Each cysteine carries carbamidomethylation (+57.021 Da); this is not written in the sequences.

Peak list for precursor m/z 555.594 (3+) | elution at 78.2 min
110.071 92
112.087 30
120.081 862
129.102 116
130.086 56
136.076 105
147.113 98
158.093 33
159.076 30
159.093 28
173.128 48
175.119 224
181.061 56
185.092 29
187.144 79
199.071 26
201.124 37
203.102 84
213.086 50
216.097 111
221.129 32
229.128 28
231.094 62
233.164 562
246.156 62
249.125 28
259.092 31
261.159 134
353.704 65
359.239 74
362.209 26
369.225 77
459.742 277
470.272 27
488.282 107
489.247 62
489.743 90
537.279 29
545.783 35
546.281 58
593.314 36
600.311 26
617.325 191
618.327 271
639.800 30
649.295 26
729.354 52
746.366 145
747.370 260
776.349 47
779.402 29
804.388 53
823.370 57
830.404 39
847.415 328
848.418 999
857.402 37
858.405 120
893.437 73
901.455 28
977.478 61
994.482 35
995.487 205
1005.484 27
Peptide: LSADNMDPDFVERR
Confidence: 90%
Also possible: none close
Modified residues: none; Elemental formula: C69H109N21O25S; Matched intensity: 23%; Cleavages seen: 6 of 13; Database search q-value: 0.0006; Precursor neutral mass: 1663.760 Da; Residues whose order the peaks leave open: A3-D4, N5-D7, P8-D9, F10-R13
Annotated peaks:
imm R-NH3: 112.087
imm F: 120.081
y(1)-NH3: 158.093
a(2): 173.128
y(1): 175.119
b(2): 201.124
y(5)^2+: 353.704
y(7)^2+: 459.742
y(10)^2+: 639.800
y(13)^2+: 776.349
y(7)-NH3: 901.455
Likely co-fragmented peptide: LFTEEELAR/2 at m/z 554.29, with y(2) 246.156, b(2) 261.159, y(3) 359.239, b(3) 362.209, y(4) 488.282, y(5) 617.325, y(6) 746.366, y(7) 847.415, y(8) 994.482

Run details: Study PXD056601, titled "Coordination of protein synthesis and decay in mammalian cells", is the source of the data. Organism(s): Mus musculus. Digestion protease: trypsin. Acquisition details: instrument Orbitrap Exploris 480, fragmentation HCD.